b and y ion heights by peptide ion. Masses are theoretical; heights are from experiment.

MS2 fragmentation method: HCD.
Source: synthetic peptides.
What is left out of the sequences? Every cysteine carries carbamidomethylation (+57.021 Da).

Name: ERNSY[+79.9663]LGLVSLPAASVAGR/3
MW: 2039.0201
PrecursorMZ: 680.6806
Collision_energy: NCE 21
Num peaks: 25
232.1404 10 y2
303.1775 10 y3
364.7061 300 y8^2
402.2459 10 y4
421.2481 30 y9^2
450.6842 10 b7^2
489.2780 30 y5
507.2262 140 b8^2
514.2984 20 y11^2
556.7604 190 b9^2
560.3151 30 y6
600.2764 180 b10^2
631.3522 20 y7
656.8185 50 b11^2
705.3448 20 b12^2
728.4050 999 y8
776.3820 10 b14^2
841.4890 40 y9
900.3611 30 b7
928.5211 130 y10
1013.4452 80 b8
1027.5895 10 y11
1112.5135 20 b9
1199.5457 30 b10
1312.6296 70 b11

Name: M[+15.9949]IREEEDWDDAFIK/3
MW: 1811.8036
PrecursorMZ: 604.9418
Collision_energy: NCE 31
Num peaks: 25
147.1128 310 y1
260.1969 240 y2
261.1267 20 b2
273.6389 10 b4^2
338.1602 80 b5^2
402.6815 70 b6^2
407.2653 140 y3
417.2278 50 b3
447.7214 50 y7^2
460.1949 110 b7^2
478.3024 260 y4
546.2704 60 b4
553.2346 40 b8^2
593.3293 360 y5
610.7480 30 b9^2
668.2615 40 b10^2
675.3130 280 b5
708.3563 999 y6
804.3557 230 b6
833.3914 40 y13^2
894.4356 290 y7
919.3826 729 b7
1009.4625 160 y8
1138.5051 20 y9
1406.5529 20 b11

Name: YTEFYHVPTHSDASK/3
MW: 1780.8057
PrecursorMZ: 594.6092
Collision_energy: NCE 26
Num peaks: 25
147.1128 70 y1
234.1448 20 y2
265.1183 280 b2
305.1819 80 y3
322.6536 30 y6^2
394.1609 50 b3
421.1794 70 b6^2
421.7038 220 y8^2
470.7136 40 b7^2
471.2380 50 y9^2
507.2409 60 y5
539.7675 140 y10^2
621.2991 160 y11^2
644.2998 50 y6
694.8333 300 y12^2
739.3228 20 b12^2
745.3475 40 y7
759.3546 999 y13^2
809.8784 729 y14^2
818.3574 40 b14^2
841.3515 60 b6
842.4003 569 y8
940.4199 50 b7
941.4687 80 y9
1078.5276 50 y10

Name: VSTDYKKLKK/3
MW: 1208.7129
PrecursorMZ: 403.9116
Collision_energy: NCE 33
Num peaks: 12
147.1128 689 y1
187.1077 170 b2
275.2078 270 y2
388.2918 200 y3
404.2762 430 y6^2
461.7896 310 y7^2
512.3135 430 y8^2
516.3868 460 y4
555.8295 999 y9^2
644.4818 340 y5
807.5451 330 y6
922.5720 370 y7

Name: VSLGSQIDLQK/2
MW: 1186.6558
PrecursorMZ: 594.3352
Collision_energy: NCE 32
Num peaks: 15
147.1128 100 y1
187.1077 290 b2
275.1714 100 y2
388.2554 160 y3
416.2322 30 y7^2
503.2824 270 y4
544.8010 10 y10^2
572.3038 10 b6
616.3665 230 y5
744.4250 120 y6
800.4149 10 b8
831.4570 260 y7
888.4785 999 y8
1001.5626 280 y9
1088.5946 240 y10

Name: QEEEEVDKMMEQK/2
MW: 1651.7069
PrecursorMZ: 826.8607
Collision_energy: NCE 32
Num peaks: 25
147.1128 683 y1
258.1085 911 b2
275.1714 771 y2
387.1510 350 b3
404.2140 386 y3
504.7463 53 y8^2
516.1936 158 b4
535.2545 736 y4
569.2676 105 y9^2
633.7889 158 y10^2
645.2362 193 b5
666.2949 789 y5
698.3102 280 y11^2
744.3046 88 b6
753.8080 158 b12^2
762.8315 140 y12^2
794.3899 859 y6
859.3316 88 b7
909.4169 999 y7
1008.4853 614 y8
1118.4670 70 b9
1137.5278 508 y9
1266.5704 333 y10
1395.6130 491 y11
1524.6556 70 y12

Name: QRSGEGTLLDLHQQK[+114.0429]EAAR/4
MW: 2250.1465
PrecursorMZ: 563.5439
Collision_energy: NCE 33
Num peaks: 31
175.1190 80 y1
246.1561 40 y2
279.6352 20 b5^2
285.1670 30 b2
308.1459 30 b6^2
317.1932 120 y3
358.6697 80 b7^2
429.2205 40 b4
446.2358 130 y4
472.7491 20 y7^2
474.9198 50 y11^3
512.6145 10 y12^3
541.2785 440 y8^2
558.2631 150 b5
597.8206 360 y9^2
608.3184 20 y15^3
615.2845 250 b6
627.3256 30 y16^3
655.3340 739 y10^2
656.3362 140 y17^3
711.8760 999 y11^2
716.3322 509 b7
768.4181 330 y12^2
782.3973 30 b14^2
816.4323 180 y6
818.9419 20 y13^2
829.4163 250 b8
847.4526 40 y14^2
944.4908 320 y7
1057.5272 30 b10
1081.5497 80 y8

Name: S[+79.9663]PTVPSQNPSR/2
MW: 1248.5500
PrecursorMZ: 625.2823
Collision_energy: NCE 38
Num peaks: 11
175.1190 120 y1
265.0584 70 b2
359.2037 70 y3
366.1061 30 b3
393.1987 50 y7^2
473.2467 10 y4
601.3052 20 y5
688.3373 60 y6
785.3900 999 y7
884.4584 100 y8
985.5061 20 y9

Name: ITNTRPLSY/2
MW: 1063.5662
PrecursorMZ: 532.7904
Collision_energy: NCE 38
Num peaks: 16
182.0812 330 y1
215.1390 200 b2
269.1132 210 y2
293.6690 10 b5^2
342.1954 10 b6^2
382.1973 10 y3
430.2296 10 b4
479.2500 190 y4
586.3307 100 b5
635.3511 110 y5
683.3835 60 b6
736.3988 250 y6
796.4676 50 b7
850.4418 999 y7
883.4996 40 b8
951.4894 929 y8

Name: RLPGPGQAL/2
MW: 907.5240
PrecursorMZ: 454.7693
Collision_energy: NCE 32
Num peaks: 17
132.1019 579 y1
203.1390 390 y2
261.1634 80 b5^2
270.1924 539 b2
289.6741 300 b6^2
331.1976 20 y3
353.7034 190 b7^2
367.2452 20 b3
389.2219 200 b8^2
424.2667 999 b4
485.2718 80 y5
521.3195 20 b5
542.2933 20 y6
578.3409 460 b6
639.3461 210 y7
706.3995 949 b7
777.4366 330 b8

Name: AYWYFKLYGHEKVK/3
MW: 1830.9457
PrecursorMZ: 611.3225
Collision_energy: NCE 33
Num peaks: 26
147.1128 310 y1
235.1077 310 b2
246.1812 220 y2
320.6925 60 y5^2
349.2032 50 y6^2
374.2762 140 y3
421.1870 150 b3
430.7349 60 y7^2
487.2769 70 y8^2
503.3188 150 y4
551.3244 350 y9^2
584.2504 20 b4
624.8586 679 y10^2
640.3777 110 y5
697.3992 460 y6
706.3903 989 y11^2
799.4299 999 y12^2
843.4274 30 b13^2
859.4138 40 b6
860.4625 490 y7
880.9616 90 y13^2
972.4978 30 b7
973.5466 509 y8
1101.6415 220 y9
1248.7100 160 y10
1411.7732 40 y11

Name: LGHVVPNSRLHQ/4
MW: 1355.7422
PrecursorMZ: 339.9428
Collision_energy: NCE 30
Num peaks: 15
147.0764 500 y1
284.1353 130 y2
308.1717 729 b3
377.7014 60 y6^2
396.2195 80 y10^3
407.2401 150 b4
415.2267 160 y11^3
426.2278 999 y7^2
475.7620 100 y8^2
480.7723 110 b9^2
506.3085 40 b5
640.3525 160 y5
754.3954 320 y6
804.4363 90 b8
851.4482 370 y7